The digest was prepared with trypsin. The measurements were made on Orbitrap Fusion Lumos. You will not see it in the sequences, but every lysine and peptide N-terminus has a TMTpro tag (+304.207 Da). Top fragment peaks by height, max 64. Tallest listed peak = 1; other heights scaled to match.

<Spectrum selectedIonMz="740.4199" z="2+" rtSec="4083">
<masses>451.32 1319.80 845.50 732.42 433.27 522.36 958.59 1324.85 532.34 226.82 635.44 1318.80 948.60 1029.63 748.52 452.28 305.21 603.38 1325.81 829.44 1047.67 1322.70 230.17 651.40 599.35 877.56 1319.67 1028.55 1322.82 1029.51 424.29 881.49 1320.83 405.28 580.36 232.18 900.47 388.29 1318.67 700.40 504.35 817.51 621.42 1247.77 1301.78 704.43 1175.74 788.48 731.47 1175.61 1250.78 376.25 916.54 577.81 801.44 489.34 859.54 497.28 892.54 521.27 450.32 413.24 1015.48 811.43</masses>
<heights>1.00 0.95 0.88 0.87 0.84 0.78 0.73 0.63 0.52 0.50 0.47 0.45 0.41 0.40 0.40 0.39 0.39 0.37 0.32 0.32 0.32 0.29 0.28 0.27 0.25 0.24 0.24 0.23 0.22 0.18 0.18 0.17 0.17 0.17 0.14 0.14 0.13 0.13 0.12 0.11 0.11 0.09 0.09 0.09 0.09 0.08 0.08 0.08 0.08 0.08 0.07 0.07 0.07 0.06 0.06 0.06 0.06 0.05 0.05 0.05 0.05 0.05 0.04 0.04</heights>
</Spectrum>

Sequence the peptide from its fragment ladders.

The neutral mass of the precursor (m/z 740.4199, 2+) is 1478.825 Da.

Take water plus a proton (19.018) as the start and read the y series from the C-terminus:
y1 451.32: +432.30 = K(+304.21)
y2 580.36: +129.04 = E
y3 651.40: +71.04 = A
y5 881.49: +230.09 = a gap (could be E + T, or M + V, in either order)
y6 1028.55: +147.06 = F
From the last y ion up to MH+: 451.28 = F with the terminal +304.21

The b ions, taken from the N-terminus, build up from a proton (1.007):
b1 452.28: +451.27 = F with the terminal +304.21
b2 599.35: +147.07 = F
b3 700.40: +101.05 = T
b4 829.44: +129.04 = E
b5 900.47: +71.03 = A
b6 1029.51: +129.04 = E
Spacing between the final b ion and MH+ minus water: 432.31 = K(+304.21)

FFTEAEK, calculated mass 1478.827 Da, is the peptide that was matched.

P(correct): 0.99
Peak annotations:
cleaved tag: 305.21
a1: 424.29
y1: 451.32
b1: 452.28
y2: 580.36
b2: 599.35
y3: 651.40
b3: 700.40
a4: 801.44
b4-H2O: 811.43
b4: 829.44
y5: 881.49
b5: 900.47
y6: 1028.55
b6: 1029.51